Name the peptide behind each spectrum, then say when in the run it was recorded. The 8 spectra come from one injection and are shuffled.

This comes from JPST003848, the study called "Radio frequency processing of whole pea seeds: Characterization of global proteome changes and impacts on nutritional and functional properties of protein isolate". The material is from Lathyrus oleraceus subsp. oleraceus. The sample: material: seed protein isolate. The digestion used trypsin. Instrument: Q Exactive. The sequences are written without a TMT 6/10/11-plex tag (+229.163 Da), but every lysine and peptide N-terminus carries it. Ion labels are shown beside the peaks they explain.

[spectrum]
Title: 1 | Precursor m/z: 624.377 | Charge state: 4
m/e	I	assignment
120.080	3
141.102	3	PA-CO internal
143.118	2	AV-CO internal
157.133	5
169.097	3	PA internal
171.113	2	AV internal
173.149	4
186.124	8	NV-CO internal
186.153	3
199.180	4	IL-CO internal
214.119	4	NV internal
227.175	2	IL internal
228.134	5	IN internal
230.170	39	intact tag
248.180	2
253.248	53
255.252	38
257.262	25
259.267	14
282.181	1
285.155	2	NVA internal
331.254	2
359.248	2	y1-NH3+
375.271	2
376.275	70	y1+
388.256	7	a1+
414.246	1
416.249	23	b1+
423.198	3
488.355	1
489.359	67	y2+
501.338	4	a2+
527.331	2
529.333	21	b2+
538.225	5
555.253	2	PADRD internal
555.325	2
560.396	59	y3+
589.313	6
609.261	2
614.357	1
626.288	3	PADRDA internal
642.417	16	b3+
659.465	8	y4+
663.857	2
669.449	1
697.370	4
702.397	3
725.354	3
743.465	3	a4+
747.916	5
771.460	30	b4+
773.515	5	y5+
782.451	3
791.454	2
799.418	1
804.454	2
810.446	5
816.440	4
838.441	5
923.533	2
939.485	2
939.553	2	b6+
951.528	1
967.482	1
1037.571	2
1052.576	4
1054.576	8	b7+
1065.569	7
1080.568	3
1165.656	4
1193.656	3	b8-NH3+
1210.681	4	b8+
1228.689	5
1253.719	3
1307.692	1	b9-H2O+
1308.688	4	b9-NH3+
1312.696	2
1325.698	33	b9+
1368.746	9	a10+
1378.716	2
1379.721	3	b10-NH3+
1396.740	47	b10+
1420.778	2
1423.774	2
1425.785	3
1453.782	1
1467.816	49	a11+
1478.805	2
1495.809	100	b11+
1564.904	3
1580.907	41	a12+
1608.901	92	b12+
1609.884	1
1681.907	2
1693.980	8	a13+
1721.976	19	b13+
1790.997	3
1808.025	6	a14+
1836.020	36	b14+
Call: WILEPADRDAVLINVAIK
Confidence in the match: 99%
Retention time: 79.9 min

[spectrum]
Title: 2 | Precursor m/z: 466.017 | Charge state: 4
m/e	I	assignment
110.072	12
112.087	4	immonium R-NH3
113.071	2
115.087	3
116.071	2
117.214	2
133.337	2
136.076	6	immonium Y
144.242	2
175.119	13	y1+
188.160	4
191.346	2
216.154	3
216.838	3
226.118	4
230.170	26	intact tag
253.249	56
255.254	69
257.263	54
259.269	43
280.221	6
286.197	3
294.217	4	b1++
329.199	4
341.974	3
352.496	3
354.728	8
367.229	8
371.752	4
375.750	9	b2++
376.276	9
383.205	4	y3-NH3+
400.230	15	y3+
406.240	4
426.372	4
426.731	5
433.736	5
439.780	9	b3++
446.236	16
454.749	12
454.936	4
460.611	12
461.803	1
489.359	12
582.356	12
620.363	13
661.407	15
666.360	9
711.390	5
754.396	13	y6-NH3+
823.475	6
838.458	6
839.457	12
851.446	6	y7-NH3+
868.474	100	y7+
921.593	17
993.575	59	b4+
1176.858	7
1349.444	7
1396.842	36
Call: KYQDPSQRPQR
Confidence in the match: 99%
Retention time: 17.9 min

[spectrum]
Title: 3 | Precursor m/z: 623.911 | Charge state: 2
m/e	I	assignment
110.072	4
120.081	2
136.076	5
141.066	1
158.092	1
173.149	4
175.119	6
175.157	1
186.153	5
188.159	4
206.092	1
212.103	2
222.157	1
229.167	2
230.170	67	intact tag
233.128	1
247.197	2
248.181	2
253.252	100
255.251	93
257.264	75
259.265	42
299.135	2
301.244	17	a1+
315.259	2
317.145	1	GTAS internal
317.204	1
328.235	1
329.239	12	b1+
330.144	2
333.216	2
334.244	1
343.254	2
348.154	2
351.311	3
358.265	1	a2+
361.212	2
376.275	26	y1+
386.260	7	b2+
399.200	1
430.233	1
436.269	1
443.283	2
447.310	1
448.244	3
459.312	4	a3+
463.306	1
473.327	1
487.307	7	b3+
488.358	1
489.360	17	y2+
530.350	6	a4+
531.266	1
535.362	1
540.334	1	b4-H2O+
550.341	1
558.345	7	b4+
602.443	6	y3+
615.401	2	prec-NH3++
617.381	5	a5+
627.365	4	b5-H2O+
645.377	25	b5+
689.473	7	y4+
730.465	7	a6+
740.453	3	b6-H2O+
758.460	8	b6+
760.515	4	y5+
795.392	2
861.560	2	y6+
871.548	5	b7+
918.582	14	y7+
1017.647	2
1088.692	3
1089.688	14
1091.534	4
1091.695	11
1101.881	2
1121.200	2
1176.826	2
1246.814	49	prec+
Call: VGTASIIK
Confidence in the match: 99%
Retention time: 46.8 min

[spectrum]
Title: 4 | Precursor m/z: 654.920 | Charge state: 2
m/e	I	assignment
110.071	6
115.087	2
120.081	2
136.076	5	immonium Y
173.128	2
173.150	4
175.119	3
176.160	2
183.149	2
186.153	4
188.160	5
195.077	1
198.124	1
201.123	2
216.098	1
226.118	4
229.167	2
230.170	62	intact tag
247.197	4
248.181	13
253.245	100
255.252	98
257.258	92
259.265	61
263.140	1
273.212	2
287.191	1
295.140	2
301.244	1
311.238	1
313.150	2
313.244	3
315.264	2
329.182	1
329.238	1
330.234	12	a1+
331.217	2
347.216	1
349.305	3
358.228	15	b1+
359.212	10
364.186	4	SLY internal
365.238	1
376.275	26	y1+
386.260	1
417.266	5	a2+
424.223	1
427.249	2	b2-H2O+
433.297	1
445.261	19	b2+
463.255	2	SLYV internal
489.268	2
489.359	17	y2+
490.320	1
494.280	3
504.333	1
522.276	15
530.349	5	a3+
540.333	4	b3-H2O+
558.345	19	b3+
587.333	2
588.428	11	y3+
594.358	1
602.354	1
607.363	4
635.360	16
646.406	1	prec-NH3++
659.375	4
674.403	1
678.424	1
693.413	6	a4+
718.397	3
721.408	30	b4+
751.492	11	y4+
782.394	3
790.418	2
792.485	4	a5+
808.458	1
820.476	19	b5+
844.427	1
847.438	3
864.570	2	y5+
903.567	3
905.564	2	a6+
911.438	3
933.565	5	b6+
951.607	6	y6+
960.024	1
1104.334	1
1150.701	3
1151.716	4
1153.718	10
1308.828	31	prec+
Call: QSLYVIK
Confidence in the match: 99%
Retention time: 50.3 min

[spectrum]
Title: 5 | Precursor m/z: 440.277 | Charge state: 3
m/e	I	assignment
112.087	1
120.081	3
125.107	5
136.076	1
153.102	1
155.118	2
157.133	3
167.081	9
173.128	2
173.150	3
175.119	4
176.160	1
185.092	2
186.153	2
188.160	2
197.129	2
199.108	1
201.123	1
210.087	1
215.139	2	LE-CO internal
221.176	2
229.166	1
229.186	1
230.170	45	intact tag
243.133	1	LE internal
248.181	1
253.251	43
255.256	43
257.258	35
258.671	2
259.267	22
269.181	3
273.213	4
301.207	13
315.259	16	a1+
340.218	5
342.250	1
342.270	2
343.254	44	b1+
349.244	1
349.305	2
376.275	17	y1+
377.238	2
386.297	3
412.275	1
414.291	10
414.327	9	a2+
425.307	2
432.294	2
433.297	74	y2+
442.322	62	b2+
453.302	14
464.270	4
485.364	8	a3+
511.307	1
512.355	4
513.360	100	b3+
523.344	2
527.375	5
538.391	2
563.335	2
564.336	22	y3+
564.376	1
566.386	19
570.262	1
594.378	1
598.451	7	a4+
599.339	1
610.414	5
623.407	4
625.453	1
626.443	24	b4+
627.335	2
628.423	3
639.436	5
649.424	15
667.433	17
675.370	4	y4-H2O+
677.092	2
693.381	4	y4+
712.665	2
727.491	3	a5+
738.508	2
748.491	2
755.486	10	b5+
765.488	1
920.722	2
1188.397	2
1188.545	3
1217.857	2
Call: LVALEMGK
Confidence in the match: 99%
Retention time: 60.0 min

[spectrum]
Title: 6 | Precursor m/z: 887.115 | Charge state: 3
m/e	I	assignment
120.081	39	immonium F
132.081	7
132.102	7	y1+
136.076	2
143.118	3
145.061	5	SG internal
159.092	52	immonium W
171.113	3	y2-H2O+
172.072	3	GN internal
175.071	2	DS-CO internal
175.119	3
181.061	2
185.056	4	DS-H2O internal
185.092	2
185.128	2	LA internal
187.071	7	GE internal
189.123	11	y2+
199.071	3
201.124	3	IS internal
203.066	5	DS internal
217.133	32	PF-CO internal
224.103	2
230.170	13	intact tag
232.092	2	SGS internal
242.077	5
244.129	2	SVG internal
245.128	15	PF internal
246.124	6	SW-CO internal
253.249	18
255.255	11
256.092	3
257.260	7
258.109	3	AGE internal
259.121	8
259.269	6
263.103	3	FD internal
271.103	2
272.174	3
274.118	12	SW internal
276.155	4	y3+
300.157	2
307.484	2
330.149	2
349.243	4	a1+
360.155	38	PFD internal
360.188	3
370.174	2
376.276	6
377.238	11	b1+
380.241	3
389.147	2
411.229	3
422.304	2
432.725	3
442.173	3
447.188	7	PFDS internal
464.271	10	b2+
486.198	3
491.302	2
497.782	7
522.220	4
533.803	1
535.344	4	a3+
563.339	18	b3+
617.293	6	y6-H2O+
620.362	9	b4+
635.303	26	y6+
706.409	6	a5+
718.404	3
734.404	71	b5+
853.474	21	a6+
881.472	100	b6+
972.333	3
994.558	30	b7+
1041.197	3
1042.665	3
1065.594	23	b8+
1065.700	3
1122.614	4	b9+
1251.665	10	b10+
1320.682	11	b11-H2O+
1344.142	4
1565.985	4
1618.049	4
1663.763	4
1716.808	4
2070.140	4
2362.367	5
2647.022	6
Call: FSVGNFLAGESWISGSGVPFDSGL
Confidence in the match: 99%
Retention time: 108.8 min

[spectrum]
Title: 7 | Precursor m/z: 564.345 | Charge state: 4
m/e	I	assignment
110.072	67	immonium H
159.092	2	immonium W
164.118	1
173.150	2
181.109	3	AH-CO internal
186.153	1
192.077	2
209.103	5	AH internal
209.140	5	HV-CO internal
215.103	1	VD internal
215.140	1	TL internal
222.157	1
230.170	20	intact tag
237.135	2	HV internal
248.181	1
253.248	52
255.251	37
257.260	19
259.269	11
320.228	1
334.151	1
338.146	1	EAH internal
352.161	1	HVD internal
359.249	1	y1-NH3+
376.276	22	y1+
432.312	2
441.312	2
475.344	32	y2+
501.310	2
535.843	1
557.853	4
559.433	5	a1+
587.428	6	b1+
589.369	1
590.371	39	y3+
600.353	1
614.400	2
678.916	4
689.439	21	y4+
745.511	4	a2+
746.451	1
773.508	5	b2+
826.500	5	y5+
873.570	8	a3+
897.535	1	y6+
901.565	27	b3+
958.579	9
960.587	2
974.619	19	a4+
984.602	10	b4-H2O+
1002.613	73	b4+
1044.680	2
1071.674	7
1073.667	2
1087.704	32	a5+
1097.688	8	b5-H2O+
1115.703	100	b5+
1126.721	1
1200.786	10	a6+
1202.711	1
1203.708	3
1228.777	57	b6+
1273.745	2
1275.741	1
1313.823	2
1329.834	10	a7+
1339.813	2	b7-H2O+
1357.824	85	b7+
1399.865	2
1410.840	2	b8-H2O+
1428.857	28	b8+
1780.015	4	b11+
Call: KWQTLIEAHVDVK
Confidence in the match: 99%
Retention time: 58.2 min

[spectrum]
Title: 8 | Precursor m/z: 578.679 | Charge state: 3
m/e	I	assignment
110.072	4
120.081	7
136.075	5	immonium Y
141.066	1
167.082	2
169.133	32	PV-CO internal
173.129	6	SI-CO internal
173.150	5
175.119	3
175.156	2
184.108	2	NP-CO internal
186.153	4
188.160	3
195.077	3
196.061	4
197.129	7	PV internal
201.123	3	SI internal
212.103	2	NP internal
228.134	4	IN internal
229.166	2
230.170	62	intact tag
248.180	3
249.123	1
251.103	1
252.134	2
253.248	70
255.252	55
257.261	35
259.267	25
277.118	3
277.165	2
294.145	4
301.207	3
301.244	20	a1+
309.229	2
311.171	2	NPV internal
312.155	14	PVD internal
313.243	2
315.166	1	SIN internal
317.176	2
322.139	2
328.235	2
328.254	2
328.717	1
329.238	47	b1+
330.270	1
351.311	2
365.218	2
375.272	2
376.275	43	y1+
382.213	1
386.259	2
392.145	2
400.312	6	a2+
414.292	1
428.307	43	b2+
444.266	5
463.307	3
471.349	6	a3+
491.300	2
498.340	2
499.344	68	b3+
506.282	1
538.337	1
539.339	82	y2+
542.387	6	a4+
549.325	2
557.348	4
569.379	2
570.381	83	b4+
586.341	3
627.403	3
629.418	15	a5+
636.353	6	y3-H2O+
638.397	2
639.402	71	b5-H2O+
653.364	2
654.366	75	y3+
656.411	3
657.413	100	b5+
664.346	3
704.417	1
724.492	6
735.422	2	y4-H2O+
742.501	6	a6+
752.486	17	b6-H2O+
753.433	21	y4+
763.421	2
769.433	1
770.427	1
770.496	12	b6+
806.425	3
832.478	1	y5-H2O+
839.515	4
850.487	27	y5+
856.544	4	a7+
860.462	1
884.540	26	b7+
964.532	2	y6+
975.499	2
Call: VVAASINPVDYK
Confidence in the match: 99%
Retention time: 59.5 min